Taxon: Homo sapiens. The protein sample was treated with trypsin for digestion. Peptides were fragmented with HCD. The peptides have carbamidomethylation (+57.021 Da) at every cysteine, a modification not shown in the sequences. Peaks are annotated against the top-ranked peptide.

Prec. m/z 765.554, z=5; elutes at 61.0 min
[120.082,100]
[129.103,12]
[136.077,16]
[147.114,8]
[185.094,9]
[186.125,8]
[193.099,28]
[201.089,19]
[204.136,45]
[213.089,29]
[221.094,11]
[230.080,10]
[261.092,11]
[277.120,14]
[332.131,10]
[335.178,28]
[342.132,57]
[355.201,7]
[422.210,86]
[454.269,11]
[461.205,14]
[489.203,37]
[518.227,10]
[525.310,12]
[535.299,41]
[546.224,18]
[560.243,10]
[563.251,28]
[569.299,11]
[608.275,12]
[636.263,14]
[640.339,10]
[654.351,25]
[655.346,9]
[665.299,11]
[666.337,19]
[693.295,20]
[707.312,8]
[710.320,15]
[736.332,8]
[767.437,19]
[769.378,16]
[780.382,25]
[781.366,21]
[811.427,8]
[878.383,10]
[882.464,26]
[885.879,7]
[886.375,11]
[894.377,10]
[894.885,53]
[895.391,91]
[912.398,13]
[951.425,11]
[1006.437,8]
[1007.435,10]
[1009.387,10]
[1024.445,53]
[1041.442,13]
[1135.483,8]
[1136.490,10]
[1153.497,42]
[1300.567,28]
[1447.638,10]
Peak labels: y1 +K = 147.11, y2 +G = 204.14, y3 +M = 335.18, y4 +S = 422.21, y5 +L = 535.30, y6 +M = 666.34, y7 +N = 780.38, y9 +ED = 1024.45, y10 +E = 1153.50, y11 +F = 1300.57, y12 +F = 1447.64, y15(2+) +PDE = 894.89, y16(2+) +L = 951.43, b2 +GY = 221.09, b5 +DNL = 563.25, b6 +F = 710.32, b8 +AM = 912.40, b9 +E = 1041.44, y1-H2O = 129.10, y2-H2O = 186.13, y8-NH3 = 878.38, y9-H2O = 1006.44, y10-H2O = 1135.48, y15-H2O(2+) = 885.88, y15-NH3(2+) = 886.38, b5-NH3 = 546.22, b6-NH3 = 693.30, a2 = 193.10, internal PS = 185.09, internal AE = 201.09, internal DP = 213.09, internal DN = 230.08, internal ME = 261.09, internal EF = 277.12, internal AME = 332.13, internal PDE = 342.13, internal PSLG = 355.20, internal PSLGV = 454.27, internal MEID = 489.20, internal PSLGVA = 525.31, immonium F = 120.08, immonium Y = 136.08, y15(2+) M+1 = 895.39, y9-H2O M+1 = 1007.44, y10-H2O M+1 = 1136.49
Plausible peptides:
  GYDNLFAMEIDPSLGVAELPDEFFEEDNMLSMGK [0.99]
Molecular formula: C169H251N37O58S3; Bond coverage: 18 of 33; Source protein: ATPase GET3 (GET3, O43681); Residues: 96-129; Order not fixed by the main ion series: G1-Y2, D3-L5, A7-M8, I10-E18, P20-E22, E26-D27